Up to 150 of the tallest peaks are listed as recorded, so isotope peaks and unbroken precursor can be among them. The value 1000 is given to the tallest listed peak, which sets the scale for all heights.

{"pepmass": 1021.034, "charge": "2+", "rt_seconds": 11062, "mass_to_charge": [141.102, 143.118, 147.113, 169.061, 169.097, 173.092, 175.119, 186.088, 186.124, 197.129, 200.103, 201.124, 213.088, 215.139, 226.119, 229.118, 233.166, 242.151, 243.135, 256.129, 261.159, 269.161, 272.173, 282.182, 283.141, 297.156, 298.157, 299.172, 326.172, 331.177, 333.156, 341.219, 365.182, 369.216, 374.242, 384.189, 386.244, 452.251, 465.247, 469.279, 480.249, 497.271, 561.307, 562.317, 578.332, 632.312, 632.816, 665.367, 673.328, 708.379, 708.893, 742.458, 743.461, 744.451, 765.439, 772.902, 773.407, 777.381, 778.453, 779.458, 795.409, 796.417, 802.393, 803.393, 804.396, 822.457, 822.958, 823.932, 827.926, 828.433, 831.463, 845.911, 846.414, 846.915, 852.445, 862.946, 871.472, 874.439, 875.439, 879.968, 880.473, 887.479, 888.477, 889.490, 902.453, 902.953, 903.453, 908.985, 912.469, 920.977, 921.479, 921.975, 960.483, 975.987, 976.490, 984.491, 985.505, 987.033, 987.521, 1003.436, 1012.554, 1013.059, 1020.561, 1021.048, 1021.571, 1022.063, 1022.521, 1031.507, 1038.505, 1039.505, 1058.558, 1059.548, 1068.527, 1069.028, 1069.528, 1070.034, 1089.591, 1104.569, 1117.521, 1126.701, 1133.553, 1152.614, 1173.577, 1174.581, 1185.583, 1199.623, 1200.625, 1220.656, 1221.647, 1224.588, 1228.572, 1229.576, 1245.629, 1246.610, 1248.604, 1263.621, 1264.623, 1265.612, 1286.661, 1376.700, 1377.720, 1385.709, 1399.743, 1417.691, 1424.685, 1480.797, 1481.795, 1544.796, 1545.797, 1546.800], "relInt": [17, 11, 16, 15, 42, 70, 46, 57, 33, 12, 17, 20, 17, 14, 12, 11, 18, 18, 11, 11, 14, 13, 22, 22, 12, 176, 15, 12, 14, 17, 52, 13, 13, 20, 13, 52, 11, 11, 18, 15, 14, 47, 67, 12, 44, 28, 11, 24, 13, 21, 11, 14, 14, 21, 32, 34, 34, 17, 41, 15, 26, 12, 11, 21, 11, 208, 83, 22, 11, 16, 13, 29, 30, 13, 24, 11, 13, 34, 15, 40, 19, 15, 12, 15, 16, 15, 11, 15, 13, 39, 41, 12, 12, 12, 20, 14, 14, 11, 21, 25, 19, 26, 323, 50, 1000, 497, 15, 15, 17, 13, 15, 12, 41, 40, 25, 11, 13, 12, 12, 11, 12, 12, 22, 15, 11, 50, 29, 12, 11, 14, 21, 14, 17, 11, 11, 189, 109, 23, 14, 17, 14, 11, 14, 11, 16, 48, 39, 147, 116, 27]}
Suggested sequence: ISPAQPALPQGWSFPVM[Oxidation]AK
How sure: 0.99
PTMs: oxidation on M17 | Chemical formula: C95H145N23O25S | Matched intensity: 31% | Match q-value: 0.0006 | Precursor neutral mass: 2040.053 Da | Order taken from the database: I1-S2, P3-A4, P6-A7, P9-Q10, G11-W12, P15-V16, M17-A18
Assignments: 147.11 y1, 365.18 y3, 561.31 y5, 708.38 y6, 795.41 y7, 1038.51 y9, 1263.62 y11, 632.31 y11(2+), 1376.70 y12, 1544.80 y14, 772.90 y14(2+), 920.98 y17(2+), 201.12 b2, 369.22 b4, 497.27 b5, 665.37 b7, 778.45 b8, 777.38 y7-H2O, 1199.62 y11-CH4SO, 1245.63 y11-H2O, 1246.61 y11-NH3, 1480.80 y14-CH4SO, 827.93 y15-H2O(2+), 828.43 y15-NH3(2+), 912.47 y17-NH3(2+), 480.25 b5-NH3, 341.22 a4, 469.28 a5, 256.13 internal SPA, 282.18 internal PAL, 283.14 internal PQG, 297.16 internal PAQ, 384.19 internal SPAQ, 465.25 internal PAQPA, 578.33 internal PAQPAL, 298.16 internal PAQ 13C, 632.82 y11(2+) 13C, 773.41 y14(2+) 13C, 779.46 b8 13C, 796.42 y7 13C, 921.48 y17(2+) 13C, 921.98 y17(2+) 13C2, 1039.51 y9 13C, 1200.63 y11-CH4SO 13C, 1264.62 y11 13C, 1481.80 y14-CH4SO 13C, 1545.80 y14 13C, 1546.80 y14 13C2

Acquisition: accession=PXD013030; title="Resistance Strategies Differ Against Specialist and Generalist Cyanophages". Experimental condition: organism: Synechococcus; treatment: cyanophage infection. The peptides come from proteins digested with trypsin. The fragmentation method was HCD, and the measurements were made on Q Exactive.